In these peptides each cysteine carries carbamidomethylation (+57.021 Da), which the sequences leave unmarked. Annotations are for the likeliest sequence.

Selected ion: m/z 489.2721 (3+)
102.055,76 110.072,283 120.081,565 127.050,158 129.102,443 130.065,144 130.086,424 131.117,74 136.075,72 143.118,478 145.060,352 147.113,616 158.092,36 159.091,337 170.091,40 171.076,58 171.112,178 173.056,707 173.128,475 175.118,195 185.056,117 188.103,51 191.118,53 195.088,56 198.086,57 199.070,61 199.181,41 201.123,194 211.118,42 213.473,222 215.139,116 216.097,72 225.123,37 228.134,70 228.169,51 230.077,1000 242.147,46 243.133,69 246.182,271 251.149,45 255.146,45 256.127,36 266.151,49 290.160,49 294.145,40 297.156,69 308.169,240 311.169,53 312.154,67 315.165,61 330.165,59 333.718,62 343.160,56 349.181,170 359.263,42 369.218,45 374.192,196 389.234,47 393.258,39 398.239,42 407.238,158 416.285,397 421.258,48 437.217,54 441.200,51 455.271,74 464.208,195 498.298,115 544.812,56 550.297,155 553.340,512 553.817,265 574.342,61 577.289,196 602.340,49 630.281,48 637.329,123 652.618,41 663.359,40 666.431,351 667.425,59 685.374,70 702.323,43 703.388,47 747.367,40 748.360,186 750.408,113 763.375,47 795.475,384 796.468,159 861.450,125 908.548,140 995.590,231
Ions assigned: 147.113 [y1 +K]; 246.182 [y2 +V]; 359.263 [y3 +I]; 416.285 [y4 +G]; 553.340 [y5 +H]; 666.431 [y6 +L]; 333.718 [y6++]; 795.475 [y7 +E]; 398.239 [y7++]; 908.548 [y8 +L]; 995.590 [y9 +S]; 498.298 [y9++]; 173.056 [b2 +DG]; 230.077 [b3 +G]; 343.160 [b4 +L]; 129.102 [y1-H2O]; 130.086 [y1-NH3]; 228.169 [y2-H2O]; 389.234 [y7-H2O++]; 553.817 [y10-NH3++]; 145.060 [a2]; 315.165 [a4]; 143.118 [internal GL-CO]; 171.112 [internal GL]; 173.128 [internal SL-CO]; 188.103 [internal QS-CO]; 195.088 [internal HG]; 198.086 [internal QS-H2O]; 201.123 [internal SL]; 215.139 [internal LE-CO]; 216.097 [internal QS]; 225.123 [internal LE-H2O]; 228.134 [internal GGL]; 243.133 [internal LE]; 251.149 [internal LH]; 308.169 [internal LHG]; 312.154 [internal SLE-H2O]; 330.165 [internal SLE]; 407.238 [internal HGIV]; 421.258 [internal LHGI]; 437.217 [internal ELHG]; 102.055 [Imm-E]; 110.072 [Imm-H]
Sequence: DGGLQSLELHGIVK
Posterior probability: 99%
Molecular formula: C64H108N18O21 | Precursor error: +0.6 ppm | Share of listed intensity explained: 65% | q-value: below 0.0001 | Protein's organism: Dreissena polymorpha | Precursor neutral mass: 1464.794 Da

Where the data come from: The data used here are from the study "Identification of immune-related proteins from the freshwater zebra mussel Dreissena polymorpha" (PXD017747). This one is from Dreissena polymorpha. Digestion protease: trypsin. Data acquired on Q Exactive HF.